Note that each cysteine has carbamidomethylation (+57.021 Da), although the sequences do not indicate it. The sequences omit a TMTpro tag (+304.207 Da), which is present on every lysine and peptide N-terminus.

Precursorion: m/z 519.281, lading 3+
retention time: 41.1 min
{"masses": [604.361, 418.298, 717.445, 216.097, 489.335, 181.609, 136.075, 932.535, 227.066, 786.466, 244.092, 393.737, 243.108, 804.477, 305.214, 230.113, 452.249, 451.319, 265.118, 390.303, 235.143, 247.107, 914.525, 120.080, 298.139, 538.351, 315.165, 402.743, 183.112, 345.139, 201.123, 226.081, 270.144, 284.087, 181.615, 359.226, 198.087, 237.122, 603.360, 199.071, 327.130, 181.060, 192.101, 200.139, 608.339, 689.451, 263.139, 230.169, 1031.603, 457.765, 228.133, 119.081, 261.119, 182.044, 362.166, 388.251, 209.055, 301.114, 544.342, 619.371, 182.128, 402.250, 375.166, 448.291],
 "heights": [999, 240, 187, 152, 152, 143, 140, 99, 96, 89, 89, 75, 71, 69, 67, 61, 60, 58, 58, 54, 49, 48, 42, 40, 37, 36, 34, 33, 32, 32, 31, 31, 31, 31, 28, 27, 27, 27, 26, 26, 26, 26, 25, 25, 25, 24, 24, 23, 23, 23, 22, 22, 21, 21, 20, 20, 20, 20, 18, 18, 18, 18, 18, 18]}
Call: IADISQVYTQN
Certainty: confident, 99%
Could also be: nothing close
Mods: only the fixed ones
Matched intensity: 73%
Protein: Proteasome subunit alpha type-6 (PSMA6, P60900)
Position in protein: 118-128
Protein's organism: Homo sapiens
Observed mass: 1554.821 Da
Cleavage: one end was not made by the enzyme
Residues the ladder does not order: Q10-N11
Assignments: {"136.075": "immonium Y", "183.112": "int. IS-H2O", "198.087": "int. SQ-H2O", "200.139": "int. QV-CO", "201.123": "int. IS", "216.097": "int. SQ", "228.133": "int. QV", "230.113": "int. TQ", "235.143": "int. VY-CO", "237.122": "int. YT-CO", "243.108": "y2-H2O+", "244.092": "y2-NH3+", "247.107": "int. YT-H2O", "261.119": "y2+", "263.139": "int. VY", "265.118": "int. YT", "305.214": "whole tag", "315.165": "int. SQV", "345.139": "y3-NH3+", "362.166": "y3+", "390.303": "a1+", "418.298": "b1+", "489.335": "b2+", "604.361": "b3+", "689.451": "a4+", "717.445": "b4+", "786.466": "b5-H2O+", "804.477": "b5+", "914.525": "b6-H2O+", "932.535": "b6+", "1031.603": "b7+"}

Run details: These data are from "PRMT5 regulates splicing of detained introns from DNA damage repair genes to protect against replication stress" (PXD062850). Sample: Homo sapiens. The study asks why Merkel cell carcinoma cells are sensitive to PRMT5 inhibition. Cells were treated with a PRMT5 inhibitor for 4, 8 or 12 days and profiled by multiplexed TMT proteomics, alongside CRISPR screening and transcriptome analysis of detained intron splicing. Sample conditions: material: Merkel cell carcinoma cells. enzyme=trypsin. Instrument: Orbitrap Eclipse (fragmentation by HCD).